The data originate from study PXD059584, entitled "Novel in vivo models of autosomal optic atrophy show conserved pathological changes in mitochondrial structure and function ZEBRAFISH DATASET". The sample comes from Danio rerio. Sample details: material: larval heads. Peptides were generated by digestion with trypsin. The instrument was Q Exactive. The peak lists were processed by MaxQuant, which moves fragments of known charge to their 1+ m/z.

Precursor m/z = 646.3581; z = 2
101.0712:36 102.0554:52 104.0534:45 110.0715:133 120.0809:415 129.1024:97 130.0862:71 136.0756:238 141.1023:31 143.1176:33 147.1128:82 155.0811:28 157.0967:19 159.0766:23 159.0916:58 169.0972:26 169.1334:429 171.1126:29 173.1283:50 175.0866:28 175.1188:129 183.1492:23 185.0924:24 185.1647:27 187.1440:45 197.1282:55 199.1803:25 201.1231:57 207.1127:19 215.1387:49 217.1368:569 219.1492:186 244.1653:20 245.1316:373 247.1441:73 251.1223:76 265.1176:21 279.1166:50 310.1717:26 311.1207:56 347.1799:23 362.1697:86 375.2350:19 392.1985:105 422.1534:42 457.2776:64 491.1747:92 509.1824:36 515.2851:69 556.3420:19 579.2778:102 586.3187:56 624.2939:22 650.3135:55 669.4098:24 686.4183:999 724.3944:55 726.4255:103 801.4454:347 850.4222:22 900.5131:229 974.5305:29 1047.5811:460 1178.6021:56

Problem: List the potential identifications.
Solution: IMFVDPTLTVR
Confidence in the match: 99%

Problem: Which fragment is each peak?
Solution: [(175.1188, "y1"), (375.2350, "y3"), (686.4183, "y6"), (801.4454, "y7"), (900.5131, "y8"), (1047.5811, "y9"), (245.1316, "b2"), (392.1985, "b3"), (515.2851, "y9-H2O++"), (217.1368, "a2"), (173.1283, "TV-CO internal"), (187.1440, "TL-CO internal"), (197.1282, "TL-H2O internal"), (201.1231, "TV internal"), (215.1387, "TL internal"), (219.1492, "FV-CO internal"), (247.1441, "FV internal"), (251.1223, "MF-CO internal"), (279.1166, "MF internal"), (362.1697, "FVD internal"), (104.0534, "Imm-M"), (120.0809, "Imm-F")]

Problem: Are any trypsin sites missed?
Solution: No.